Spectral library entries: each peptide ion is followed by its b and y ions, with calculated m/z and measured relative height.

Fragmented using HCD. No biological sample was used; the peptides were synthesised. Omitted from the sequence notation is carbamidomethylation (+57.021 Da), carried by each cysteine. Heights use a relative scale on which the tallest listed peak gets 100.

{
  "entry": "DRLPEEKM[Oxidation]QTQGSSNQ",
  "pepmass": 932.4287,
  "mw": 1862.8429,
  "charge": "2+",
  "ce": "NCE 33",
  "peaks": [[147.076, 44.7, "y1"], [261.119, 47.3, "y2"], [272.135, 56.4, "b2"], [348.151, 18.0, "y3"], [385.219, 93.1, "b3"], [435.183, 12.2, "y4"], [492.205, 38.7, "y5"], [611.315, 90.7, "b5"], [620.263, 29.7, "y6"], [686.830, 13.4, "b11^2"], [715.341, 7.7, "b12^2"], [721.311, 23.8, "y7"], [740.357, 90.7, "b6"], [758.857, 12.0, "b13^2"], [802.373, 19.4, "b14^2"], [849.370, 13.1, "y8"], [859.394, 61.5, "b15^2"], [868.452, 100.0, "b7"], [874.915, 28.2, "y15^2"], [996.405, 7.0, "y9"], [1015.488, 22.5, "b8"], [1143.546, 15.9, "b9"], [1244.594, 10.3, "b10"], [1372.653, 16.3, "b11"]]
}

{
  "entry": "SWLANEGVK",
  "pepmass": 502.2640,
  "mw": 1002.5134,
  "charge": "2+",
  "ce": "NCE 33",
  "peaks": [[147.113, 12.8, "y1"], [246.181, 3.1, "y2"], [274.119, 75.2, "b2"], [303.203, 13.1, "y3"], [387.203, 5.4, "b3"], [432.245, 8.2, "y4"], [546.288, 14.5, "y5"], [572.283, 1.3, "b5"], [617.325, 55.6, "y6"], [730.409, 100.0, "y7"]]
}

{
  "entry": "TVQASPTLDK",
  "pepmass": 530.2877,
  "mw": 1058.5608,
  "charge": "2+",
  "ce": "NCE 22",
  "peaks": [[147.113, 3.9, "y1"], [201.123, 68.5, "b2"], [262.140, 4.0, "y2"], [287.166, 3.2, "y5^2"], [329.182, 22.8, "b3"], [375.224, 3.2, "y3"], [400.219, 9.3, "b4"], [430.230, 96.8, "y8^2"], [479.764, 9.5, "y9^2"], [487.251, 5.8, "b5"], [573.324, 15.4, "y5"], [660.356, 22.8, "y6"], [731.393, 46.9, "y7"], [859.452, 100.0, "y8"]]
}

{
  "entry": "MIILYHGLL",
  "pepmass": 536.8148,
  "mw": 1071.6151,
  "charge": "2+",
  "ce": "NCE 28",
  "peaks": [[132.102, 29.4, "y1"], [245.132, 48.0, "b2"], [245.186, 1.8, "y2"], [358.211, 10.4, "y6^2"], [358.216, 10.4, "b3"], [414.753, 7.3, "y7^2"], [439.266, 19.1, "y4"], [471.295, 2.3, "y8^2"], [471.300, 2.3, "b4"], [602.330, 20.0, "y5"], [715.414, 28.0, "y6"], [828.498, 100.0, "y7"], [941.582, 17.0, "y8"]]
}

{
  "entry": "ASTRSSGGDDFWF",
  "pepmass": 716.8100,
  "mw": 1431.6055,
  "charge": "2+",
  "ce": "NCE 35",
  "peaks": [[166.086, 5.6, "y1"], [352.166, 4.7, "y2"], [416.225, 3.5, "b4"], [467.697, 1.3, "b10^2"], [503.257, 0.9, "b5"], [541.231, 0.4, "b11^2"], [590.289, 1.9, "b6"], [634.271, 4.5, "b12^2"], [647.311, 1.3, "b7"], [704.332, 1.8, "b8"], [819.359, 10.3, "b9"], [934.386, 100.0, "b10"], [1081.454, 24.4, "b11"], [1267.534, 0.8, "b12"]]
}

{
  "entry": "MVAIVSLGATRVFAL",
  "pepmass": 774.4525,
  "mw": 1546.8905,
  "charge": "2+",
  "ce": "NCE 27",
  "peaks": [[132.102, 13.6, "y1"], [203.139, 12.9, "y2"], [231.116, 29.6, "b2"], [302.153, 77.2, "b3"], [350.207, 8.5, "y3"], [415.237, 50.2, "b4"], [514.306, 32.6, "b5"], [550.318, 16.5, "b11^2"], [601.338, 10.4, "b6"], [605.377, 8.9, "y5"], [706.425, 13.2, "y6"], [708.905, 7.0, "b14^2"], [777.462, 18.5, "y7"], [834.483, 100.0, "y8"], [947.567, 28.0, "y9"], [1034.599, 90.2, "y10"], [1099.629, 11.7, "b11"], [1133.668, 67.1, "y11"], [1198.698, 31.4, "b12"], [1246.752, 10.0, "y12"], [1317.789, 21.9, "y13"], [1345.766, 10.0, "b13"], [1416.803, 5.9, "b14"]]
}

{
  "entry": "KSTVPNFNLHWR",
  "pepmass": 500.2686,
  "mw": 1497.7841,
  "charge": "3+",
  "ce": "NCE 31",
  "peaks": [[175.119, 9.4, "y1"], [216.134, 3.9, "b2"], [249.632, 9.4, "y3^2"], [306.174, 4.5, "y4^2"], [317.182, 0.7, "b3"], [361.198, 22.1, "y2"], [363.196, 2.8, "y5^2"], [387.711, 1.2, "b7^2"], [416.250, 13.0, "b4"], [436.730, 5.7, "y6^2"], [493.751, 6.0, "y7^2"], [498.257, 38.3, "y3"], [513.303, 1.6, "b5"], [542.278, 100.0, "y8^2"], [569.804, 0.7, "b10^2"], [591.812, 9.7, "y9^2"], [611.341, 21.9, "y4"], [627.346, 18.3, "b6"], [642.336, 1.7, "y10^2"], [685.852, 8.2, "y11^2"], [725.384, 22.5, "y5"], [774.414, 5.1, "b7"], [872.453, 16.0, "y6"], [888.457, 4.1, "b8"], [986.495, 9.1, "y7"], [1001.541, 1.3, "b9"], [1083.548, 37.9, "y8"], [1182.617, 0.8, "y9"]]
}

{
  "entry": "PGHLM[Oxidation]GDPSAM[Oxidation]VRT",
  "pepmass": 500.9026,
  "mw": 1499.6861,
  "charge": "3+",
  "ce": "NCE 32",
  "peaks": [[120.066, 1.1, "y1"], [155.081, 4.8, "b2"], [203.116, 3.2, "b4^2"], [261.639, 1.3, "y4^2"], [276.167, 9.0, "y2"], [276.634, 28.4, "b5^2"], [292.140, 50.0, "b3"], [297.157, 3.6, "y5^2"], [305.144, 10.9, "b6^2"], [362.658, 100.0, "b7^2"], [375.235, 25.8, "y3"], [389.200, 60.1, "y7^2"], [405.224, 37.2, "b4"], [411.184, 3.6, "b8^2"], [454.700, 4.1, "b9^2"], [522.270, 43.8, "y4"], [552.260, 11.8, "b5"], [593.308, 60.6, "y5"], [609.281, 13.0, "b6"], [680.340, 68.8, "y6"], [691.321, 4.1, "b13^2"], [724.308, 90.9, "b7"], [777.392, 70.6, "y7"], [821.361, 1.1, "b8"], [908.393, 3.5, "b9"], [949.441, 1.7, "y9"], [979.430, 3.6, "b10"]]
}

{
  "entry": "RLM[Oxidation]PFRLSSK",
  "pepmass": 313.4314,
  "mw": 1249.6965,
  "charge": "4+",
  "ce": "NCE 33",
  "peaks": [[147.113, 19.3, "y1"], [209.118, 10.6, "b3^2"], [234.145, 7.8, "y2"], [270.192, 100.0, "b2"], [321.177, 5.4, "y3"], [369.219, 9.4, "y6^2"], [417.228, 2.2, "b3"], [417.745, 16.1, "y7^2"], [590.362, 8.5, "y5"], [737.430, 25.5, "y6"]]
}

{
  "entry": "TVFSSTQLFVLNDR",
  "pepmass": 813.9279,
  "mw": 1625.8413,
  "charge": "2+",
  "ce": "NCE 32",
  "peaks": [[175.119, 42.5, "y1"], [201.123, 100.0, "b2"], [290.146, 11.1, "y2"], [348.192, 17.7, "b3"], [404.189, 35.4, "y3"], [435.224, 7.1, "b4"], [517.273, 67.8, "y4"], [522.256, 1.7, "b5"], [553.304, 1.2, "y9^2"], [616.341, 52.2, "y5"], [623.304, 1.0, "b6"], [640.336, 1.8, "y11^2"], [713.870, 1.2, "y12^2"], [751.362, 2.2, "b7"], [763.404, 99.3, "y13^2"], [763.410, 99.3, "y6"], [864.446, 2.5, "b8"], [876.494, 63.1, "y7"], [1004.552, 41.7, "y8"], [1105.600, 37.7, "y9"], [1192.632, 40.4, "y10"], [1279.664, 57.4, "y11"], [1426.733, 46.6, "y12"]]
}

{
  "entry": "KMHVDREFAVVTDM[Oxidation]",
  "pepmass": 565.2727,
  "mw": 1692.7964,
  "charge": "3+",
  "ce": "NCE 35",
  "peaks": [[166.053, 100.0, "y1"], [199.104, 2.2, "b3^2"], [260.143, 4.0, "b2"], [281.080, 38.9, "y2"], [382.128, 11.5, "y3"], [397.202, 5.6, "b3"], [448.724, 2.1, "b7^2"], [522.258, 14.0, "b8^2"], [557.777, 84.3, "b9^2"], [607.311, 94.7, "b10^2"], [611.297, 2.5, "b5"], [656.845, 19.0, "b11^2"], [707.369, 4.8, "b12^2"], [764.882, 6.6, "b13^2"], [1114.546, 12.7, "b9"], [1213.615, 9.9, "b10"]]
}

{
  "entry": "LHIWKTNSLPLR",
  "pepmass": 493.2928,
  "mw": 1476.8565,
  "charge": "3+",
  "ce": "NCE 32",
  "peaks": [[175.119, 52.0, "y1"], [251.150, 100.0, "b2"], [288.203, 5.4, "y2"], [364.234, 24.1, "b3"], [385.256, 90.0, "y3"], [464.782, 23.0, "y8^2"], [498.340, 28.7, "y4"], [550.314, 6.2, "b4"], [557.822, 34.5, "y9^2"], [585.372, 26.6, "y5"], [614.364, 23.3, "y10^2"], [699.415, 35.7, "y6"], [800.462, 59.5, "y7"], [928.557, 30.5, "y8"], [1114.637, 5.8, "y9"]]
}